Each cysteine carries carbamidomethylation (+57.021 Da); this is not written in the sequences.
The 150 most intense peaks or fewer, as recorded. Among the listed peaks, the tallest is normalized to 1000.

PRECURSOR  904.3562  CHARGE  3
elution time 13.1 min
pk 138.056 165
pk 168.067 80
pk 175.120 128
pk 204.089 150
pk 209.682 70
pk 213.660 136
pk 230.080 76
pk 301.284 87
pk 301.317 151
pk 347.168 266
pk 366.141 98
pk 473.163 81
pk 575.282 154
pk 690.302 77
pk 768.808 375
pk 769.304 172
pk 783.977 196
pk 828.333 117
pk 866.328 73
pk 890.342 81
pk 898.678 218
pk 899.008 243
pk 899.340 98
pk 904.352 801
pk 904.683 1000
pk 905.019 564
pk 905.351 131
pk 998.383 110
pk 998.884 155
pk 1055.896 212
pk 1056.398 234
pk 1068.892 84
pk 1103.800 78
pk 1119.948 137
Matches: {"NDDQKDTDQDGRGDACDDDIDGDR": 0.90}
Modified residues: only the fixed ones
Elemental formula: C100H155N35O52S
Monoisotopic mass: 2710.0281 Da
Mass error: +6.9 ppm
Explained intensity: 79%
Cleavages seen: 10 of 23
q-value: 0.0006
From protein: Cartilage oligomeric matrix protein (COMP, P49747)
Organism: Homo sapiens
Peak labels: 175.120 -> y1, 347.168 -> y3, 575.282 -> y5, 690.302 -> y6, 768.808 -> y14(2+), 890.342 -> y16(2+), 998.383 -> y18(2+), 1055.896 -> y19(2+), 1119.948 -> y20(2+), 230.080 -> b2, 473.163 -> b4, 1068.892 -> b19(2+), 898.678 -> precursor-NH3(3+), 904.352 -> precursor(3+), 769.304 -> y14(2+) M+1, 899.008 -> precursor-NH3(3+) M+1, 899.340 -> precursor-NH3(3+) M+2, 904.683 -> precursor(3+) M+1, 905.019 -> precursor(3+) M+2, 905.351 -> precursor(3+) M+3, 998.884 -> y18(2+) M+1, 1056.398 -> y19(2+) M+1

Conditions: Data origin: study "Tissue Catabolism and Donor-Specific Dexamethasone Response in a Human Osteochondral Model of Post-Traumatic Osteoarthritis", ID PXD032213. The specimen is from Homo sapiens. Cleavage enzyme: trypsin. Fragmentation: HCD; instrument: Q Exactive HF-X.